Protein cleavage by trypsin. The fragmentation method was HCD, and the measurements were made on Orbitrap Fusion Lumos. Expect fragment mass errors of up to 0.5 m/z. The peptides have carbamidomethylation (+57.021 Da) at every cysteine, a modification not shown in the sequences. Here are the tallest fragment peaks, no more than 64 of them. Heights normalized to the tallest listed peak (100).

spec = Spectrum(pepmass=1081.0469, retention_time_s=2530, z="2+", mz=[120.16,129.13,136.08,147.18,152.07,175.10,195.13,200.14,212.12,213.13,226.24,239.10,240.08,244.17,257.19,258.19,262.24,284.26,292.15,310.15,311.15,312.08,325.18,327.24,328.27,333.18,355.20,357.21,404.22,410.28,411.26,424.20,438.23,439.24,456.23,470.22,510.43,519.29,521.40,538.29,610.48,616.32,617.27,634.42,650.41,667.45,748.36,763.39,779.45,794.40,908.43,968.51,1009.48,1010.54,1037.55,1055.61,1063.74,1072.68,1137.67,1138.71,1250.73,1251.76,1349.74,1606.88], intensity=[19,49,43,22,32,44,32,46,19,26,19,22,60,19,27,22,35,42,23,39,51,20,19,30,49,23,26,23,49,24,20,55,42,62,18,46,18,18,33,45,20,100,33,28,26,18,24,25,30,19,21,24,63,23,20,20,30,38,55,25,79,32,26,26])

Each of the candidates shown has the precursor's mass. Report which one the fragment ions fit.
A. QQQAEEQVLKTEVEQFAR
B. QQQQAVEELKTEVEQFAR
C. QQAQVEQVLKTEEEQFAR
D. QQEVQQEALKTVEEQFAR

Candidate C. In terms of matched b and y ions, the counts are 6 for A, 6 for B, 13 for C and 6 for D.

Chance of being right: 0.99
Assignments: 120.16 [Imm-F] | 175.10 [y1+] | 239.10 [b2-H2O+] | 257.19 [b2+] | 310.15 [b3-H2O+] | 311.15 [b3-NH3+] | 328.27 [b3+] | 438.23 [b4-H2O+] | 439.24 [b4-NH3+] | 456.23 [b4+] | 521.40 [y4+] | 538.29 [b5-NH3+] | 650.41 [y5+] | 667.45 [b6-NH3+] | 779.45 [y6+] | 794.40 [b7-H2O+] | 908.43 [y7+] | 1009.48 [y8+] | 1010.54 [y8+ 13C] | 1137.67 [y9+] | 1138.71 [y9+ 13C] | 1250.73 [y10+] | 1251.76 [y10+ 13C] | 1349.74 [y11+] | 1606.88 [y13+]